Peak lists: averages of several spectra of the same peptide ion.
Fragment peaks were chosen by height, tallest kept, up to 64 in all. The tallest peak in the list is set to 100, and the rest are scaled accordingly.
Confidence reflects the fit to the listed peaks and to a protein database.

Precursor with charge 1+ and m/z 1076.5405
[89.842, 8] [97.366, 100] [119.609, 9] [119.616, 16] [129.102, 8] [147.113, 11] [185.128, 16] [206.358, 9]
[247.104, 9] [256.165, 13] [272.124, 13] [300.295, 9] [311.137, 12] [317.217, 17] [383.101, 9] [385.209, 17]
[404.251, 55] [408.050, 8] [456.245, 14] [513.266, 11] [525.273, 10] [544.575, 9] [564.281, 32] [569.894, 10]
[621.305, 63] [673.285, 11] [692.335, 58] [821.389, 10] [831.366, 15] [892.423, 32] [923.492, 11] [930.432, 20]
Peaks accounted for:
621.31  y6
692.34  y7
404.25  y4
564.28  y5
892.42  y9
930.43  b10
385.21  b4
317.22  y3
185.13  b2
831.37  b9
456.25  b5
256.17  b3
272.12  internal AEA
147.11  y1
513.27  b6
821.39  y8
129.10  y1-H2O
Peptide: ALAEAGC(cam)SAVK
Confidence in the match: 99%
Modified residues: carbamidomethylation on C7
Molecular formula: C44H77N13O16S
Bond coverage: 9 of 10
Taxon: Escherichia coli
Residues the ladder does not order: A1-L2

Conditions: Sampled organism(s): Escherichia coli. Acquired with HCD fragmentation.